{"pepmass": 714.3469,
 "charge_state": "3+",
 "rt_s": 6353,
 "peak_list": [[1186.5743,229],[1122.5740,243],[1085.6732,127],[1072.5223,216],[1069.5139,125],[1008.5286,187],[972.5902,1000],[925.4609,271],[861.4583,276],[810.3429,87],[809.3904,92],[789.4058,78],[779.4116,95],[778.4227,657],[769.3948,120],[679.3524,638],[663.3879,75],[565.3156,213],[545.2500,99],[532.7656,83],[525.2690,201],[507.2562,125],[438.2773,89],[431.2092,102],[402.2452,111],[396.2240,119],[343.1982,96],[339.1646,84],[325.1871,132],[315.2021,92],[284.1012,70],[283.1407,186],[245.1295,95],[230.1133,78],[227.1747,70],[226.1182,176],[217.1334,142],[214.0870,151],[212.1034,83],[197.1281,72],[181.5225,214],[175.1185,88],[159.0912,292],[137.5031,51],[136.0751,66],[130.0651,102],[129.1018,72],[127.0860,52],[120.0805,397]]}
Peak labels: 175.12 [y1 +R] | 402.25 [y3 +NL] | 565.32 [y4 +Y] | 679.35 [y5 +N] | 778.42 [y6 +V] | 925.46 [y7 +M[Oxidation]] | 1072.52 [y8 +F] | 1186.57 [y9 +N] | 283.14 [b3 +GPQ] | 396.22 [b4 +L] | 525.27 [b5 +E] | 769.39 [b7 +PF] | 1069.51 [b9 +WN] | 861.46 [y7-CH4SO] | 1008.53 [y8-CH4SO] | 1122.57 [y9-CH4SO] | 507.26 [b5-H2O] | 127.09 [a2] | 217.13 [internal-PF-CO] | 226.12 [internal-PQ] | 245.13 [internal-PF] | 431.21 [internal-PFW] | 545.25 [internal-PFWN] | 120.08 [imm F] | 136.08 [imm Y] | 159.09 [imm W]
Proposed peptide: GPQLEPFWNFM[Oxidation]VNYNLR (near certain, 99%)
Mods: oxidation on M11; Elemental formula: C100H141N25O26S; Calculated monoisotopic mass: 2140.0200 Da; Precursor mass error: -0.5 ppm; Protein match: GAPM1a (TGME49_202500, A0A125YZ77); Residues: 17-33; Taxon: Toxoplasma gondii; Neutral mass: 2140.019 Da; Order not fixed by the main ion series: G1-Q3, P6-F7, N15-L16

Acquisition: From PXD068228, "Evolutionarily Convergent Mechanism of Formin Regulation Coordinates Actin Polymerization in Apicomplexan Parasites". Taxon: Toxoplasma gondii ME49. Recorded for this sample: strain: ME49; extract: in-gel tryptic digest. Digest: trypsin. MS instrument: Orbitrap Eclipse.